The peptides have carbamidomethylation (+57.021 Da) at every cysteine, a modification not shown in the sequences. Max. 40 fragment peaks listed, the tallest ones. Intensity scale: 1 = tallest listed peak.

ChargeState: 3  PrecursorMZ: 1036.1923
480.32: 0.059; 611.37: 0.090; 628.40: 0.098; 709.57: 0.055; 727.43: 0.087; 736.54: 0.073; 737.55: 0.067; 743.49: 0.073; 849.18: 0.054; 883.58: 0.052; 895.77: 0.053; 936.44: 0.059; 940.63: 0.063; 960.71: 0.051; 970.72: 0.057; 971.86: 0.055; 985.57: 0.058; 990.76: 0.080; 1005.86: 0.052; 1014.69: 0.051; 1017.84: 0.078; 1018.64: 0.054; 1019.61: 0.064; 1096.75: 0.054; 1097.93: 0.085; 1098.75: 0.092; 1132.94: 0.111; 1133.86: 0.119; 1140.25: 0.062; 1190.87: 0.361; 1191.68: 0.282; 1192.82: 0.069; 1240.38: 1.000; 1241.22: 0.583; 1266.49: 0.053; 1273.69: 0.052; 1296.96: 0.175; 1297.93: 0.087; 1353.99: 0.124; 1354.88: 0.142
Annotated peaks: 743.49 y6, 480.32 y8 2+, 1096.75 y9, 849.18 y15 2+, 990.76 y18 2+, 1097.93 y20 2+, 1132.94 y21 2+, 1190.87 y22 2+, 1240.38 y23 2+, 1296.96 y24 2+, 1353.99 y25 2+, 628.40 b6, 727.43 b7, 611.37 b6-NH3, 709.57 b7-H2O
Sequence: LDATNIVDADVAVITSIALDHTDWLGPDR (probable)
Modifications: none
Calculated mass: 3105.5619 Da
Matched intensity: 51%
Backbone bonds with an ion: 11 of 28
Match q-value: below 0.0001
Neutral mass: 3105.555 Da
Order taken from the database: L1-T4, D10-V11, A12-I14, T15-D20, T22-D23, W24-R29

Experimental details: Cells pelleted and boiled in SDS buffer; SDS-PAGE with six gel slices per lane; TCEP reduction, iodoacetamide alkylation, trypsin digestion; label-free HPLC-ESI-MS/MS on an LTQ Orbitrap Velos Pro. Enzyme used for proteolysis: trypsin. Mass spectrometer used: LTQ Orbitrap Velos. Fragments were measured at unit resolution, so match them within 0.5 m/z.